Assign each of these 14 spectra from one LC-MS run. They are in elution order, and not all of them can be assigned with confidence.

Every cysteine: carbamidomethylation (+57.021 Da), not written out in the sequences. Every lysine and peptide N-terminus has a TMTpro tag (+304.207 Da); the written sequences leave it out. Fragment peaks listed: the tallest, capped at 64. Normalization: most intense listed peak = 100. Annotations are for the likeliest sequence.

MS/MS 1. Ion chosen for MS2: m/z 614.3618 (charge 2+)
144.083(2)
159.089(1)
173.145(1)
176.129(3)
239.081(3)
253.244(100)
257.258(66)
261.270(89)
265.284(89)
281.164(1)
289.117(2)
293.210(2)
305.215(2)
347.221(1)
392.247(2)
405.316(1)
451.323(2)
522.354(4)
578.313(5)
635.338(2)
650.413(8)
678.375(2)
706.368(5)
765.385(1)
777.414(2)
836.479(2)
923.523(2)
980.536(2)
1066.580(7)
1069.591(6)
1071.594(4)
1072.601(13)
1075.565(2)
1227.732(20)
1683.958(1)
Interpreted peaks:
mz,ion
451.323,y1
522.354,y2
650.413,y4
836.479,y6
392.247,b1
578.313,b3
635.338,b4
706.368,b5
777.414,b6
678.375,a5
305.215,cleaved tag
What it could be: {"SADGAAK": 0.70}

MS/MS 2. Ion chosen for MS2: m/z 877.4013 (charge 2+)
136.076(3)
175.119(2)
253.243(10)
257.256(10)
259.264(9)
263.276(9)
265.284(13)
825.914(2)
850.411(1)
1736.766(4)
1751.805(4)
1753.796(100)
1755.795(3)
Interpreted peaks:
mz,ion
175.119,y1
1753.796,prec
136.076,Y immonium
What it could be: {"NCEICGNYTYR": 0.60}

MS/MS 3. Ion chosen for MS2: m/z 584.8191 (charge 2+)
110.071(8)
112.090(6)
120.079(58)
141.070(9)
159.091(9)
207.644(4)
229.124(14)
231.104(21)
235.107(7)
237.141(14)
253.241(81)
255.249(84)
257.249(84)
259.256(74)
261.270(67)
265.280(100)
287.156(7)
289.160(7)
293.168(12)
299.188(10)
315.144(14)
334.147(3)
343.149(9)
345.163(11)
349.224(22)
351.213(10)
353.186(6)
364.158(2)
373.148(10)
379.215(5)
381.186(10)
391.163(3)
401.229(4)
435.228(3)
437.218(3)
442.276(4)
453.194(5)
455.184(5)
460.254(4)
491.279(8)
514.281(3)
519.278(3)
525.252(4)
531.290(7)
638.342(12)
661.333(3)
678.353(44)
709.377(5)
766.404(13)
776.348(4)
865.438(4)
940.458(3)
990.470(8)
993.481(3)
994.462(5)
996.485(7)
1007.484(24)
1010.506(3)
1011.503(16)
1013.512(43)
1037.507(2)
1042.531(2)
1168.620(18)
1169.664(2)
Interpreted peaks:
mz,ion
460.254,y4
531.290,y5
678.353,y6
491.279,b2
638.342,b3
709.377,b4
766.404,b5
661.333,y6-NH3
776.348,y7-NH3
1168.620,prec
120.079,F immonium
What it could be: {"ADFAGVER": 0.45}

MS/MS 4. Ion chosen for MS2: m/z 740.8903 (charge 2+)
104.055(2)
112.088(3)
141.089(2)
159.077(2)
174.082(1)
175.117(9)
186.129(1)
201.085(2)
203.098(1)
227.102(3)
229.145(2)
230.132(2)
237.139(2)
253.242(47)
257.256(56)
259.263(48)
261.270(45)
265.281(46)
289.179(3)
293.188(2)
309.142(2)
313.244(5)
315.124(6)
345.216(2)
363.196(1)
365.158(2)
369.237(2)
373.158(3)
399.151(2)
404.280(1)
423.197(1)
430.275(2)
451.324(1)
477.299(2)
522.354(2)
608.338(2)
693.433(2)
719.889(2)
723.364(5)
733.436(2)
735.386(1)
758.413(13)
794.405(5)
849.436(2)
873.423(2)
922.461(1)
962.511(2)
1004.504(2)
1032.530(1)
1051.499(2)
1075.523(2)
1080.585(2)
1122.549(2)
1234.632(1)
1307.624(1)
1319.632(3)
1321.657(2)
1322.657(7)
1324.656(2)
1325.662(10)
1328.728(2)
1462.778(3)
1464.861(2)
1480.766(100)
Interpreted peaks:
mz,ion
175.117,y1
430.275,y4
758.413,y7
1075.523,y10
477.299,b2
608.338,b3
723.364,b4
794.405,b5
922.461,b6
1051.499,b7
1122.549,b8
1480.766,prec
104.055,M immonium
112.088,R-NH3 immonium
What it could be: {"TAMDAQEALAR": 0.90}
Modified residues: only the fixed ones; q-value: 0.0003

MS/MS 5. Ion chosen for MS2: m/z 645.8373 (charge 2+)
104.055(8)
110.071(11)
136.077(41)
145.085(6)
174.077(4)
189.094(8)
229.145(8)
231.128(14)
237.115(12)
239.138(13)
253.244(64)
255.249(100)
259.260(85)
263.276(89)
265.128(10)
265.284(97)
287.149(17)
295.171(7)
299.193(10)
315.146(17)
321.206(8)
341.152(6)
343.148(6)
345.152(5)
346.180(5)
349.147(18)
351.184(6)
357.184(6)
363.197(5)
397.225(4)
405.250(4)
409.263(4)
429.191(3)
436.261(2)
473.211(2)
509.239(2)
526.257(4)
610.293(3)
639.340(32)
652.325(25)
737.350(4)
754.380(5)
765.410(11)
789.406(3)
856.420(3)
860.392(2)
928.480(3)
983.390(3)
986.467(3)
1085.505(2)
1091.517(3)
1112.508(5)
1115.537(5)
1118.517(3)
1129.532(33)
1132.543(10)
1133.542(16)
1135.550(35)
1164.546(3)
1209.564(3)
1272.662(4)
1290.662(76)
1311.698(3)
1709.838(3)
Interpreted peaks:
mz,ion
363.197,y3
526.257,y4
639.340,y5
754.380,y6
436.261,b1
652.325,b3
765.410,b4
928.480,b5
509.239,y4-NH3
737.350,y6-NH3
1290.662,prec
104.055,M immonium
136.077,Y immonium
What it could be: {"MTDIYSTR": 0.70}

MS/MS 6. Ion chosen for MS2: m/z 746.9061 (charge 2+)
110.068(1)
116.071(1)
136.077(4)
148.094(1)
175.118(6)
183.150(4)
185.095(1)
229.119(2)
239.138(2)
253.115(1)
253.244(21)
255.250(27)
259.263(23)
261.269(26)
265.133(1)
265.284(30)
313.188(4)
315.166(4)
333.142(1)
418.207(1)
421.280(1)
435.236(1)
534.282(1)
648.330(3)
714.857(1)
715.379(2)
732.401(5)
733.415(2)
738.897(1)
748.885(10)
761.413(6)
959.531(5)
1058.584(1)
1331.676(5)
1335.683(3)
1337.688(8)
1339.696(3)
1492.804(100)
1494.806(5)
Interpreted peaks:
mz,ion
175.118,y1
435.236,y3
732.401,y6
959.531,y8
534.282,b3
648.330,b4
761.413,b5
1058.584,b8
418.207,y3-NH3
715.379,y6-NH3
733.415,a5
1492.804,prec
136.077,Y immonium
What it could be: {"GGDNIPLSPYR": 0.85}
Modified residues: only the fixed ones; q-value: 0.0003

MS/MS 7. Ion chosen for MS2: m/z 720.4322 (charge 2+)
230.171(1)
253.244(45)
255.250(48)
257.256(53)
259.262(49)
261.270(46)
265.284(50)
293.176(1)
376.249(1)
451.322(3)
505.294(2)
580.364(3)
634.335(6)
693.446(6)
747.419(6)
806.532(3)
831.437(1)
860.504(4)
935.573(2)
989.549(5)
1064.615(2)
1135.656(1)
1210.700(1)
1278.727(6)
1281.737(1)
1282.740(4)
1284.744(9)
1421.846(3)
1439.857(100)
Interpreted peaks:
mz,ion
451.322,y1
580.364,y2
693.446,y3
806.532,y4
935.573,y5
1064.615,y6
376.249,b1
505.294,b2
634.335,b3
747.419,b4
860.504,b5
989.549,b6
1439.857,prec
What it could be: {"AEEILEK": 0.90}
Modified residues: only the fixed ones; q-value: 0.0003

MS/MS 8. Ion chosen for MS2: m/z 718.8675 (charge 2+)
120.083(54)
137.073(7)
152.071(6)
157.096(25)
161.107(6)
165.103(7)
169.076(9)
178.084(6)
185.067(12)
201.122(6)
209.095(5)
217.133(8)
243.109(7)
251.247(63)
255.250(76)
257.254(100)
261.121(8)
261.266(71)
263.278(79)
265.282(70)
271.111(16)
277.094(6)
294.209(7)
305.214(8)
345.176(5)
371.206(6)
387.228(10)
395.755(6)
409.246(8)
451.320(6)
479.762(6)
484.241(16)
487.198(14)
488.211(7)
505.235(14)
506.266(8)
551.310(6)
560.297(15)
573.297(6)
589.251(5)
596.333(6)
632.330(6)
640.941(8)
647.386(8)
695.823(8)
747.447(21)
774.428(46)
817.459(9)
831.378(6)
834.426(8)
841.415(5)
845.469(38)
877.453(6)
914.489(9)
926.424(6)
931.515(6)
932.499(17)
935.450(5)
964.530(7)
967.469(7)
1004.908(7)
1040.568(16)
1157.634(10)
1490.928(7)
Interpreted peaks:
mz,ion
261.121,y2
505.235,y4
774.428,b5
845.469,b6
932.499,b7
243.109,y2-H2O
488.211,y4-NH3
841.415,y8-H2O
560.297,b3-H2O
914.489,b7-H2O
120.083,F immonium
305.214,cleaved tag
What it could be: {"GESPVASPFQN": 0.60}

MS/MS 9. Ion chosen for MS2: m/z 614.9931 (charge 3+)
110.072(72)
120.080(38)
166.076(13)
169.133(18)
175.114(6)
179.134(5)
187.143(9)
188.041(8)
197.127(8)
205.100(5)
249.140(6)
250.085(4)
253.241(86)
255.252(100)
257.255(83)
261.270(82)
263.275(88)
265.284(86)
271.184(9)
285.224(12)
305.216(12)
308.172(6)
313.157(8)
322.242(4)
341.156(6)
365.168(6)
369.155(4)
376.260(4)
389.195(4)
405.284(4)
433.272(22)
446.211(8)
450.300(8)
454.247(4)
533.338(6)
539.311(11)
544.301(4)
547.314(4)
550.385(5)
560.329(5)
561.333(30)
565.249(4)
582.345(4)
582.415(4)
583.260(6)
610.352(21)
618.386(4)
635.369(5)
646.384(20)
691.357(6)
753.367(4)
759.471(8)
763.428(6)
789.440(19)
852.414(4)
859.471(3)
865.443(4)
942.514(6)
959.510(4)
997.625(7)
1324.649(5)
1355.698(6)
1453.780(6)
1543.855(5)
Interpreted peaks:
mz,ion
250.085,y2
446.211,y4
583.260,y5
753.367,y7
433.272,b1
561.333,b2
789.440,b4
544.301,b2-NH3
959.510,b6-H2O
405.284,a1
533.338,a2
110.072,H immonium
305.216,cleaved tag
What it could be: {"QQLDSTIGIHPVCA": 0.85}
Modified residues: only the fixed ones; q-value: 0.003

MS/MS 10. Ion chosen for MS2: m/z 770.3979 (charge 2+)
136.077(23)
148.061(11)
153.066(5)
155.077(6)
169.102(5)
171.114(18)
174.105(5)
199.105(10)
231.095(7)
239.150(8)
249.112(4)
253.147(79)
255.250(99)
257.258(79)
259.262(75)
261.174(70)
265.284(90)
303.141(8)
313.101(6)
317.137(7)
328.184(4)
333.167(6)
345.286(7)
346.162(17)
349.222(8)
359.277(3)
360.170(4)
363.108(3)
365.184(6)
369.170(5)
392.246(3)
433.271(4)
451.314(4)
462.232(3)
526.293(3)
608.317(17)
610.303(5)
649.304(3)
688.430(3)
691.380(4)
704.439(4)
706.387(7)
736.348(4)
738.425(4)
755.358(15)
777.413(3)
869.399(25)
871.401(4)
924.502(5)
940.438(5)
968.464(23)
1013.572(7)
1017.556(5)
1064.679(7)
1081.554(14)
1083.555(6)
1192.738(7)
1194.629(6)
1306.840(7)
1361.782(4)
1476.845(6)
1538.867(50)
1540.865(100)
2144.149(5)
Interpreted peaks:
mz,ion
148.061,y1
249.112,y2
346.162,y3
392.246,b1
608.317,b3
755.358,b4
869.399,b5
968.464,b6
1081.554,b7
1194.629,b8
231.095,y2-H2O
1017.556,b7-CH4SO
What it could be: {"SSEM(+15.99)NVLIPTE": 0.90}
Modified residues: oxidation on M4; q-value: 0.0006; Organism: Cricetulus griseus

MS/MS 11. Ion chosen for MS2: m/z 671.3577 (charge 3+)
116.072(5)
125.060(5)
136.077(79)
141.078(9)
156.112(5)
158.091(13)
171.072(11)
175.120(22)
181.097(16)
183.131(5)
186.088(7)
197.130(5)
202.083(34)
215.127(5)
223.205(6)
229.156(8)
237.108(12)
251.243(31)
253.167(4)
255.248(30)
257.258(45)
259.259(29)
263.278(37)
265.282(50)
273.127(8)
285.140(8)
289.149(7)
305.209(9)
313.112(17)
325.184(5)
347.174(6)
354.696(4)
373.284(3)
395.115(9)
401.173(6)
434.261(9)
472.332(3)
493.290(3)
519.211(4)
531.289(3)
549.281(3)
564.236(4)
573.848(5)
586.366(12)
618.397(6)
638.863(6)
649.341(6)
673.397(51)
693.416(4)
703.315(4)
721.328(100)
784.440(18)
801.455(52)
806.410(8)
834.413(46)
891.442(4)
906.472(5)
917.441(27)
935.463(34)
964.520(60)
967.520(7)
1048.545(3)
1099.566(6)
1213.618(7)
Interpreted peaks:
mz,ion
175.120,y1
586.366,y5
673.397,y6
801.455,y7
964.520,y8
434.261,b1
549.281,b2
721.328,b4
834.413,b5
935.463,b6
1048.545,b7
158.091,y1-NH3
703.315,b4-H2O
186.088,internal-NA
202.083,internal-SN
136.077,Y immonium
What it could be: {"EDGDLTLYQSNAILR": 0.99}
Modified residues: only the fixed ones; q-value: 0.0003

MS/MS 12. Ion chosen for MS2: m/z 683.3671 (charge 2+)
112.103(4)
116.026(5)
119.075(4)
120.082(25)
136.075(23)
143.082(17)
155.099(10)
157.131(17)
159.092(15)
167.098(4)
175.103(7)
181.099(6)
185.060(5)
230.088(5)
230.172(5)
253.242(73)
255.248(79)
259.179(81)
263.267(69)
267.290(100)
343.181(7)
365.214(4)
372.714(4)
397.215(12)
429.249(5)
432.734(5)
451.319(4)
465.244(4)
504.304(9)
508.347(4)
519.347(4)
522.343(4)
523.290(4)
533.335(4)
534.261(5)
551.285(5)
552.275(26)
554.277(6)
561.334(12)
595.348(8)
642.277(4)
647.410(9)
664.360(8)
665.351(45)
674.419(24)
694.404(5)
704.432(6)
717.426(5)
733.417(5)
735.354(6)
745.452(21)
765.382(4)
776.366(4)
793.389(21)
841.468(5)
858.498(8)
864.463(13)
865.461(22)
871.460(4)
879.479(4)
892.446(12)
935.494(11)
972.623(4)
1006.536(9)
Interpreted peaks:
mz,ion
465.244,b1
552.275,b2
665.351,b3
864.463,b5
935.494,b6
1006.536,b7
534.261,b2-H2O
What it could be: {"CSLQAAAILD": 0.50}

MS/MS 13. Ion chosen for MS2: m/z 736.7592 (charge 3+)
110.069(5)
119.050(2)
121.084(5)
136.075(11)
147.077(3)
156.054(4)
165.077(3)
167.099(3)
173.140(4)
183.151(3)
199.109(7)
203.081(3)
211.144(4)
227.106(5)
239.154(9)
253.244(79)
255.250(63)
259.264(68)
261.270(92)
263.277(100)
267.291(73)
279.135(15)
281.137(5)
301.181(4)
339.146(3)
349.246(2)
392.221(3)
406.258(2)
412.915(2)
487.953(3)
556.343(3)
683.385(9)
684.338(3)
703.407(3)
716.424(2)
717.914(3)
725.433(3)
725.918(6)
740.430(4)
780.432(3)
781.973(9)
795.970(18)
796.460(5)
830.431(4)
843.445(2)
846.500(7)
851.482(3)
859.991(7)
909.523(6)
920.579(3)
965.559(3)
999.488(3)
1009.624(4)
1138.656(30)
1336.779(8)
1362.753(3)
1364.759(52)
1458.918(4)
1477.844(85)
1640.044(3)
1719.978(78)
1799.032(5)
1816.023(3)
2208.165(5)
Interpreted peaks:
mz,ion
279.135,y2
392.221,y3
406.258,b1
1009.624,b4
1138.656,b5
1364.759,b7
1477.844,b8
795.970,b9++
1719.978,b10
965.559,b12++
851.482,b10-H2O++
1799.032,b11-H2O
716.424,internal-GKEP
136.075,Y immonium
What it could be: {"TNGKEPELLEPIPY": 0.90}
Modified residues: only the fixed ones; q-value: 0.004

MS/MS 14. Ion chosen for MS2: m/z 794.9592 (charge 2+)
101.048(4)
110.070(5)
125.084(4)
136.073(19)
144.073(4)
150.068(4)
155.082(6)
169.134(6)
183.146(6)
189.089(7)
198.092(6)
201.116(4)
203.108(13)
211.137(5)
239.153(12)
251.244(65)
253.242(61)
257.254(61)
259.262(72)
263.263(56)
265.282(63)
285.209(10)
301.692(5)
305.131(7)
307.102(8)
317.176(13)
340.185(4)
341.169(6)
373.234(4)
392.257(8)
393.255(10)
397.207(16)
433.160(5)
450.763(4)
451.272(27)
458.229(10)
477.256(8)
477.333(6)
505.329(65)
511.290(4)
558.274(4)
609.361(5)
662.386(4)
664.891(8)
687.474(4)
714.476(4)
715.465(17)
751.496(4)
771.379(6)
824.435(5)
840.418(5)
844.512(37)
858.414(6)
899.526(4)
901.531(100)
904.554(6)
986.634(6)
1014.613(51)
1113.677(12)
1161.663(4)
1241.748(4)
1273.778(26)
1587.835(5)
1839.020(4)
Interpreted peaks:
mz,ion
505.329,b2
715.465,b4
844.512,b5
901.531,b6
1014.613,b7
1113.677,b8
1241.748,b9
458.229,y4-H2O
558.274,y5-NH3
477.333,a2
687.474,a4
340.185,internal-PLE
397.207,internal-PLEG
609.361,internal-PLEGLV
What it could be: {"SIPLEGLVQSEL": 0.99}
Modified residues: only the fixed ones; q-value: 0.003; Organism: Cricetulus griseus

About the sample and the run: The analysed material came from Cricetulus griseus. Cell pellets lysed in RIPA, reduced/alkylated, on-bead trypsin digestion (KingFisher), TMTpro 16plex labeling, mixed, high-pH reversed-phase fractionation; nanoLC on Aurora C18 column with timsTOF Pro in DDA-PASEF positive mode. Sample details: run type: fraction series; strain: CHO-K1 GS; material: cells; extract: tryptic peptides, high pH reversed-phase fraction; fraction: fraction 2. Proteins were cut into peptides with trypsin. Instrument for these spectra: timsTOF Pro.